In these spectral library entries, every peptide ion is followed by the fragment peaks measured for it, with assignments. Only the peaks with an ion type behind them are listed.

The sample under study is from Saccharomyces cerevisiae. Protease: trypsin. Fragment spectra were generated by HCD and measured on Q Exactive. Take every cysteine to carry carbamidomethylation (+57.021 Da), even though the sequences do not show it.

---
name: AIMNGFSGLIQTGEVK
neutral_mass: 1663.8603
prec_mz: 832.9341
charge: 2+
mass: [120.080,129.102,130.086,147.113,157.133,185.128,246.181,303.110,432.245,533.293,661.351,774.429,944.530,1349.711]
I: [0.28,1.00,0.16,0.22,0.96,0.75,0.20,0.14,0.35,0.29,0.79,0.60,0.60,0.35]
ann: ["immonium F","y1-H2O","y1-NH3","y1","a2","b2","y2","internal-MNG","y4","y5","y6","y7","y9","y13"]
Probability: 99%

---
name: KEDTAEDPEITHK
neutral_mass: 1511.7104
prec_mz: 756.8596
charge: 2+
mass: [110.071,129.102,130.086,147.113,239.112,240.136,266.161,284.169,373.173,385.219,674.295,724.397,747.856,789.320,1140.544,1211.530,1229.550]
I: [0.56,0.85,0.10,0.15,0.10,0.11,0.32,0.16,0.13,0.35,0.11,1.00,0.09,0.51,0.12,0.13,0.12]
ann: ["immonium H","y1-H2O","y1-NH3","y1","internal-TH","b2-H2O","y2-H2O","y2","b3","y3","b6","y6","p-H2O^2","b7","y10","b11-H2O","b11"]
Probability: 99%

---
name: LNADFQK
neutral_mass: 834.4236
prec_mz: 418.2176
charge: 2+
mass: [84.044,84.081,86.096,87.055,88.040,101.071,120.081,129.102,130.086,147.112,200.139,211.106,228.135,258.142,275.170,422.235,608.295,705.318,722.334]
I: [0.06,0.19,1.00,0.04,0.03,0.04,0.13,0.26,0.10,0.17,0.03,0.07,0.06,0.07,0.03,0.05,0.05,0.03,0.04]
ann: ["immonium Q-NH3","immonium K-NH3","immonium L/I","immonium N","immonium D","immonium Q","immonium F","y1-H2O","y1-NH3","y1","a2","b2-NH3","b2","y2-NH3","y2","y3","y5","y6-NH3","y6"]
Probability: 98%

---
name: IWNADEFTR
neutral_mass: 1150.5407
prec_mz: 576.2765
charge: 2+
mass: [84.045,86.097,87.055,102.055,120.081,158.093,159.091,175.118,186.087,259.139,272.175,276.166,300.170,301.130,414.212,423.233,552.275,667.304,738.340,835.355,852.381,1021.430,1038.458]
I: [0.04,1.00,0.05,0.03,0.12,0.05,0.30,0.19,0.05,0.04,0.40,0.05,0.23,0.05,0.04,0.12,0.27,0.19,0.22,0.13,0.87,0.03,0.15]
ann: ["immonium E-H2O","immonium L/I","immonium N","immonium E","immonium F","y1-NH3","immonium W","y1","internal-NA","y2-NH3","a2","y2","b2","internal-WN","b3","y3","y4","y5","y6","y7-NH3","y7","y8-NH3","y8"]
Probability: 99%